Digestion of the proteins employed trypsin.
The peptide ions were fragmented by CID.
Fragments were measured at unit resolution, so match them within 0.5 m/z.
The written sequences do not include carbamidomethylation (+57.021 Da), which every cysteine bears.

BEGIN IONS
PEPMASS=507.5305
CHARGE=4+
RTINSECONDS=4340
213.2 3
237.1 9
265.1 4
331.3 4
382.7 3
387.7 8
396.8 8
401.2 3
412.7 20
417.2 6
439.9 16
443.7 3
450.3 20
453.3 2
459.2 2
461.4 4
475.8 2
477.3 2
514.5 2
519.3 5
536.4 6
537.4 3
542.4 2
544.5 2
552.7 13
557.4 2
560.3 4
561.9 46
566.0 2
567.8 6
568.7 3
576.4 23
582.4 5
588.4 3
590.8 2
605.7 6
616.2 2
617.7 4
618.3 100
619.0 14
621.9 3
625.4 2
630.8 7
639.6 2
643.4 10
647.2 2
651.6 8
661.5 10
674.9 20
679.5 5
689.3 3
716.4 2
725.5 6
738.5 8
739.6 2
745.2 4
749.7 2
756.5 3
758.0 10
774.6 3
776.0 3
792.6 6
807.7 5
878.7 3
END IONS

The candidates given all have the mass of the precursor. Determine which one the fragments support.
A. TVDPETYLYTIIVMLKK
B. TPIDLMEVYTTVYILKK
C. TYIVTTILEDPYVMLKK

Result: C, TYIVTTILEDPYVMLKK.

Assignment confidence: 0.99
Annotation: {"519.3": "y4", "878.7": "y7 +PYV", "439.9": "y7++", "561.9": "y9++ +ED", "412.7": "y10+++ +L", "674.9": "y11++ +I", "725.5": "y12++ +T", "265.1": "b2 +TY", "477.3": "b4 +IV", "679.5": "b6 +TT", "792.6": "b7 +I", "396.8": "b7++", "661.5": "b6-H2O", "774.6": "b7-H2O", "237.1": "a2", "618.3": "y5 or y10++"}